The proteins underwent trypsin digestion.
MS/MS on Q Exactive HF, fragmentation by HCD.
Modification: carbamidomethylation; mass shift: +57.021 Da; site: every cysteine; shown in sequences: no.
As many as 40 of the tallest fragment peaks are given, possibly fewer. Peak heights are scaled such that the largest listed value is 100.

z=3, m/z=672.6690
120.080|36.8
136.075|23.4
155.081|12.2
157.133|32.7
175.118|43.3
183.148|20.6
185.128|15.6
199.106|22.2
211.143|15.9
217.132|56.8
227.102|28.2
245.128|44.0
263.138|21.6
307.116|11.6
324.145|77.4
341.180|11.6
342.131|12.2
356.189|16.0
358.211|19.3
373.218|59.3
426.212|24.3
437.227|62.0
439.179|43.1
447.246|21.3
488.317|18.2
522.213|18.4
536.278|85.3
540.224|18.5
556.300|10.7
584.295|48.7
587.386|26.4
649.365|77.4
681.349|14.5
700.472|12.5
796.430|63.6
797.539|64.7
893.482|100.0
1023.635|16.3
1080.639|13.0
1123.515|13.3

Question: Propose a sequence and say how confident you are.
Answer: WHLFPPEDTPFLYPTR
How sure: confident, 99%

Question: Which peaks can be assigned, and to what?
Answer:
ion	m/z
y7	893.48
y4	536.28
b2	324.15
y5	649.37
y6	796.43
b3	437.23
y3	373.22
int(FP-CO)	217.13
b4	584.30
int(FP)	245.13
y1	175.12
int(PPED)	439.18
Imm-F	120.08
int(PE)	227.10
Imm-Y	136.08
int(TP)	199.11
y7++	447.25
int(LFP)	358.21
int(PPEDT)	540.22
y3-NH3	356.19
b5	681.35
b9	1123.52
b5++	341.18
a4	556.30
Likely co-fragmented peptide: ALGGASGGYTTGPEPLVSLLR, 3+, precursor 672.69. Ions: b2 185.13, y4 488.32, y5 587.39, y6 700.47, y10 1080.64